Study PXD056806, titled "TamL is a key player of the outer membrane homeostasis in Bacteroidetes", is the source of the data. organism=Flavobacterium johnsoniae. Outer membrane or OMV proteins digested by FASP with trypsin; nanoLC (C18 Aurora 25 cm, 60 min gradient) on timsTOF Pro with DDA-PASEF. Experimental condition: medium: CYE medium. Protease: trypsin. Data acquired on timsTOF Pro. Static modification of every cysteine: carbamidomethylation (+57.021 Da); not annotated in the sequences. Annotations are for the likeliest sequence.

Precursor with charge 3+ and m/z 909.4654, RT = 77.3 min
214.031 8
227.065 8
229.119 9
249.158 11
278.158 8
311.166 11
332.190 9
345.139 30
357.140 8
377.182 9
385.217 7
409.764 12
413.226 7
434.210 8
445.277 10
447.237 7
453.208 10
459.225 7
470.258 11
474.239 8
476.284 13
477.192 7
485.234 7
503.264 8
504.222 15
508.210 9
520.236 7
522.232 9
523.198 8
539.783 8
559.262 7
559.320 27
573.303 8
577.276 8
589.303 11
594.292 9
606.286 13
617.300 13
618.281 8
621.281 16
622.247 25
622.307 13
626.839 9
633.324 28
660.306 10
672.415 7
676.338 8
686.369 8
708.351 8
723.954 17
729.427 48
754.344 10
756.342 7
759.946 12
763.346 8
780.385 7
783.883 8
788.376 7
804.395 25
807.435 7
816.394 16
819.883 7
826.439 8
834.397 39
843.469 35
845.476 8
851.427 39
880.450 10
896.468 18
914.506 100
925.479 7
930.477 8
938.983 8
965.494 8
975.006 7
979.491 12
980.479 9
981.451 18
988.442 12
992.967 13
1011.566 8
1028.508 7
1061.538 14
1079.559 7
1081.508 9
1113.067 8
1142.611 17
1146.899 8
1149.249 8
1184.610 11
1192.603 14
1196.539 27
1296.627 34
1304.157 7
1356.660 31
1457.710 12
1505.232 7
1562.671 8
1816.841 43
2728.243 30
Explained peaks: 332.190 [y(3)] | 445.277 [y(4)] | 559.320 [y(5)] | 729.427 [y(7)] | 843.469 [y(8)] | 914.506 [y(9)] | 1142.611 [y(11)] | 686.369 [y(13) 2+] | 633.324 [b(5)] | 780.385 [b(6)] | 851.427 [b(7)] | 979.491 [b(8)] | 1192.603 [b(10)] | 826.439 [y(8)-NH3] | 626.839 [y(12)-H2O 2+] | 965.494 [y(18)-NH3 2+] | 834.397 [b(7)-NH3] | 1061.538 [b(9)-NH3] | 249.158 [a(2)] | 345.139 [int TQD] | 377.182 [int VNY]
Best match: LYNLEFAQVNYTQDIANGINLNAK [confident]
Mods: none; Monoisotopic mass: 2725.3711 Da; Share of listed intensity explained: 35%; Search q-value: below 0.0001; From protein: Carboxypeptidase-like regulatory domain-containing protein (Fjoh_0129, A5FNP6)